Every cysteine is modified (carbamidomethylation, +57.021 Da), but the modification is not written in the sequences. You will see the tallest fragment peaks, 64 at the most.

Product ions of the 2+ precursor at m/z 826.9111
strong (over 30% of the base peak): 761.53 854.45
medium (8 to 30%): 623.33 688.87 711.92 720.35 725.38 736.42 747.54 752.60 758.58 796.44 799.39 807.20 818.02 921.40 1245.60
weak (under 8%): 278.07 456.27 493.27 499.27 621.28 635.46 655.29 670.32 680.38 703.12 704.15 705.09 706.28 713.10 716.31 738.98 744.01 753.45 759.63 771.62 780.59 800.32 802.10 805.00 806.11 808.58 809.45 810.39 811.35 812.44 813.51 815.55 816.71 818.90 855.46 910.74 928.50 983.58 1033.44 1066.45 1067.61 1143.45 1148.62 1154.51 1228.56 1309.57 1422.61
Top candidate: LNRDPEEPDGGELVL - 99%
Elemental formula: C70H113N19O27 | Calculated mass: 1651.8053 Da | Backbone bonds with an ion: 6 of 14 | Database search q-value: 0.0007 | Organism: Homo sapiens | Neutral mass: 1651.808 Da
Annotation: [(499.27, "b4"), (711.92, "b13²⁺"), (725.38, "b6"), (752.60, "b14-H2O²⁺"), (761.53, "b14²⁺ or y14-H2O²⁺"), (799.39, "y8"), (800.32, "y8 iso1"), (818.02, "precursor-H2O²⁺"), (854.45, "b7"), (855.46, "b7 iso1"), (928.50, "y9"), (1066.45, "b9"), (1067.61, "b9 iso1"), (1154.51, "y11"), (1309.57, "b12"), (1422.61, "b13")]

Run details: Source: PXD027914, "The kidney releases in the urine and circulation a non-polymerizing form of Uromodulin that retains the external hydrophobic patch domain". The origin of the sample is Homo sapiens. Sample details: method: Orbitrap Fusion Lumos, chymotrypsin digest, CID. Protein digestion was performed with chymotrypsin. Fragmentation | CID. Fragment masses are of low resolution, good to about 0.5 m/z.